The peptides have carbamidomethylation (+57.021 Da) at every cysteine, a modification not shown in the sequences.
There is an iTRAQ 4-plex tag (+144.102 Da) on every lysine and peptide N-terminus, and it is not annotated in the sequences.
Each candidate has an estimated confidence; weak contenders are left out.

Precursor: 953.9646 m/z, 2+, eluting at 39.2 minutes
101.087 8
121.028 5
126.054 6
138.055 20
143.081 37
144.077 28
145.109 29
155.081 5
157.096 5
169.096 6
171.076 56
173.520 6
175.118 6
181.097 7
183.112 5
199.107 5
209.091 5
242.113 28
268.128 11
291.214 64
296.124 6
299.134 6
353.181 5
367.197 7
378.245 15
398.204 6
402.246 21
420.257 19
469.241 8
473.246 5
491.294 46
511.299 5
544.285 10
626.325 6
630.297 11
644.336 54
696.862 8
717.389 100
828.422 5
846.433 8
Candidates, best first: {"VSPTDCSAVEPEAEK": "99%"}
Share of listed intensity explained: 53%
Backbone bonds with an ion: 6 of 14
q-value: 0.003
Source protein: Histidine-rich glycoprotein (HRG, P04196)
Location: 19-33
Taxon: Homo sapiens
Peak labels: 145.109 [cleaved tag], 181.097 [internal-PT-H2O], 199.107 [internal-PT], 291.214 [y1], 402.246 [y2-H2O], 420.257 [y2], 491.294 [y3], 511.299 [b4-H2O], 626.325 [b5-H2O], 644.336 [b5], 717.389 [y5], 828.422 [y6-H2O], 846.433 [y6]

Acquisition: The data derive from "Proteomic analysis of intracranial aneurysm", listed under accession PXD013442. The sample derives from Homo sapiens. Sample conditions: material: brain vessel tissue; groups in itraq mix: control and three intracranial aneurysm subgroups (pooled). Peptides were produced with trypsin as the protease. The spectra come from LTQ Orbitrap, and fragmentation was by HCD.